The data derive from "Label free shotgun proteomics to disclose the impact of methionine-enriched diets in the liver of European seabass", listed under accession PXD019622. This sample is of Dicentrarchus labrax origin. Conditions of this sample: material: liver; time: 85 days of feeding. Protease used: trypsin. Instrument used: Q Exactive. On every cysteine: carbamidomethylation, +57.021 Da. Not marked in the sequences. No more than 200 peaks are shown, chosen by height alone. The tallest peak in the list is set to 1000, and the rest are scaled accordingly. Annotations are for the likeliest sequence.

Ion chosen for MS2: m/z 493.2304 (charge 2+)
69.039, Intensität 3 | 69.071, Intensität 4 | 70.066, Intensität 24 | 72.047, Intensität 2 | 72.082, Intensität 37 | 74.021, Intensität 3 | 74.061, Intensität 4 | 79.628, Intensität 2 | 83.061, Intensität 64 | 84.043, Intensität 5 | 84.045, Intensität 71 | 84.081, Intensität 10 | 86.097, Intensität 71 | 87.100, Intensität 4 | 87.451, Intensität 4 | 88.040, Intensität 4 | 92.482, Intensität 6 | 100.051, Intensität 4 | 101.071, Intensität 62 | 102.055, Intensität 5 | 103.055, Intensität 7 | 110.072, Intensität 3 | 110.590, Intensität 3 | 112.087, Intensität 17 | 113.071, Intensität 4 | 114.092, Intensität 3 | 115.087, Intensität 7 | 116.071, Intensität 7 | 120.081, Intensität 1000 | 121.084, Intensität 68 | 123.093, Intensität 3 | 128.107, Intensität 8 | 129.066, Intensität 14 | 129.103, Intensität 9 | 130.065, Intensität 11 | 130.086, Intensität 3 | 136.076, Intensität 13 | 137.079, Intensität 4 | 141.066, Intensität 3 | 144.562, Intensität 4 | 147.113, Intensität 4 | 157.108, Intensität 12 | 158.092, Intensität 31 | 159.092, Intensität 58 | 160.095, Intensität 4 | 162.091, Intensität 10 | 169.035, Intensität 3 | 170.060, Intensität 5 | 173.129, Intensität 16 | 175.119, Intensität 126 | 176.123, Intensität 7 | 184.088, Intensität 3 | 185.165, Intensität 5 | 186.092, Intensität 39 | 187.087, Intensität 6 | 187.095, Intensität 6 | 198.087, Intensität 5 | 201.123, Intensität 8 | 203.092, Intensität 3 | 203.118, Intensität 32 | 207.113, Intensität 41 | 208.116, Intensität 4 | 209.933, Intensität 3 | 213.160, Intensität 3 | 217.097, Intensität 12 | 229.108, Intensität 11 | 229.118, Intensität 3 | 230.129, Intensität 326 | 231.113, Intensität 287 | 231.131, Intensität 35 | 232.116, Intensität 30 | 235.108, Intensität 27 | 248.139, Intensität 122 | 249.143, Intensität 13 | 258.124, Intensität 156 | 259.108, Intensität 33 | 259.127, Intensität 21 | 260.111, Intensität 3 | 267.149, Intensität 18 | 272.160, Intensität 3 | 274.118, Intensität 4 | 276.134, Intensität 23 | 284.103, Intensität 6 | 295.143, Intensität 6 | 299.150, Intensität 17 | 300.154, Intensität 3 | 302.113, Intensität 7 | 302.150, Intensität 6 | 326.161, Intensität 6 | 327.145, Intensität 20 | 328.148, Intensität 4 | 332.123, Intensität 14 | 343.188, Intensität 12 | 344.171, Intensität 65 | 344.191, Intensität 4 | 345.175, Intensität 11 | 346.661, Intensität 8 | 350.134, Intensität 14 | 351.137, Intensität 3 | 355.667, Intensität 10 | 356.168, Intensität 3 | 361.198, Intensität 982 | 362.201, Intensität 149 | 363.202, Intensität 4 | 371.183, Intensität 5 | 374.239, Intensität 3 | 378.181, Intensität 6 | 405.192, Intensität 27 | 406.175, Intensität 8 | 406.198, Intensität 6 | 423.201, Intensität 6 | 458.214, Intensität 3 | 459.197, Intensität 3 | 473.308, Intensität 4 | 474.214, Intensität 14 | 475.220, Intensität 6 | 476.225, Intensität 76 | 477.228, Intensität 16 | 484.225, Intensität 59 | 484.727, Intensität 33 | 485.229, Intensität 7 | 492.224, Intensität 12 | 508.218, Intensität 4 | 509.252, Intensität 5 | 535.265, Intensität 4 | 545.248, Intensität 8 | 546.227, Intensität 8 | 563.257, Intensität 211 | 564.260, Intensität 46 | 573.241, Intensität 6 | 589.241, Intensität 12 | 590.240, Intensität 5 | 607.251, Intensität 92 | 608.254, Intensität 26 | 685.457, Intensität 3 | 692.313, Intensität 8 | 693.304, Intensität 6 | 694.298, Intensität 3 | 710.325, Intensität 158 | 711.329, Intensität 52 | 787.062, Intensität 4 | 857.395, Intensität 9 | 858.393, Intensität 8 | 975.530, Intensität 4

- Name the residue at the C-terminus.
  R = arginine.

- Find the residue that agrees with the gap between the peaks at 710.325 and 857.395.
  The observed gap, 147.070, agrees with the residue mass of phenylalanine (F), 147.068.

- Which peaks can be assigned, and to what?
  175.119 is y_1, 361.198 is y_2, 476.225 is y_3, 563.257 is y_4, 710.325 is y_5, 355.667 is y_5^2, 857.395 is y_6, 276.134 is b_2, 423.201 is b_3, 157.108 is y_1-18, 158.092 is y_1-17, 343.188 is y_2-18, 344.171 is y_2-17, 458.214 is y_3-18, 459.197 is y_3-17, 545.248 is y_4-18, 546.227 is y_4-17, 692.313 is y_5-18, 693.304 is y_5-17, 346.661 is y_5-18^2, 258.124 is b_2-18, 259.108 is b_2-17, 405.192 is b_3-18, 406.175 is b_3-17, 607.251 is b_5-18, 101.071 is a_1, 248.139 is a_2, 484.225 is prec-18^2, 207.113 is int FS-28, 217.097 is int FS-18, 235.108 is int FS, 267.149 is int FF-28, 274.118 is int DW-28, 295.143 is int FF, 302.113 is int DW, 332.123 is int FSD-18, 350.134 is int FSD, 84.045 is Imm-Q-17, 88.040 is Imm-D, 112.087 is Imm-R-17, 120.081 is Imm-F, 159.092 is Imm-W, 121.084 is Imm-F+i, 160.095 is Imm-W+i, 176.123 is y_1+i, 208.116 is int FS-28+i, 249.143 is a_2+i, 259.127 is b_2-18+i, 260.111 is b_2-17+i, 344.191 is y_2-18+i, 345.175 is y_2-17+i, 351.137 is int FSD+i, 356.168 is y_5^2+i, 362.201 is y_2+i, 363.202 is y_2+2i, 406.198 is b_3-18+i, 477.228 is y_3+i, 484.727 is prec-18^2+i, 485.229 is prec-18^2+2i, 564.260 is y_4+i, 608.254 is b_5-18+i, 711.329 is y_5+i, 858.393 is y_6+i

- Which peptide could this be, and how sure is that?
  QFFSDWR
Posterior probability: 99%